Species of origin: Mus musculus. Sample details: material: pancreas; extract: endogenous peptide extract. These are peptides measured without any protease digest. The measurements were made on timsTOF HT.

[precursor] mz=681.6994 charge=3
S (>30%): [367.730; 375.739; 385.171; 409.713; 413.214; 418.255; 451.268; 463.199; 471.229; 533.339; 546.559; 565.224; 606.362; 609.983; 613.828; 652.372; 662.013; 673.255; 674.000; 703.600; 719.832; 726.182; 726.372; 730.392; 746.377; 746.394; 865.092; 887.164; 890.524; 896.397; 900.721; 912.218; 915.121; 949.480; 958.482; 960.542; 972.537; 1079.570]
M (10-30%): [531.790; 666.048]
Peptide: KNFEQVAFDETKNVFVK
Conf.: 90%
Could also be: -
Modifications: none
Formula: C94H143N23O28
Monoisotopic mass: 2042.0473 Da
Bond coverage: 6 of 16
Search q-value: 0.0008
Source protein: Protein disulfide-isomerase A2 (Pdia2, D3Z6P0)
Organism: Mus musculus
Ions assigned: 367.730 -> y6^2; 418.255 -> y7^2; 606.362 -> y5; 613.828 -> y10^2; 746.377 -> b6; 949.480 -> y16-NH3^2; 1079.570 -> y9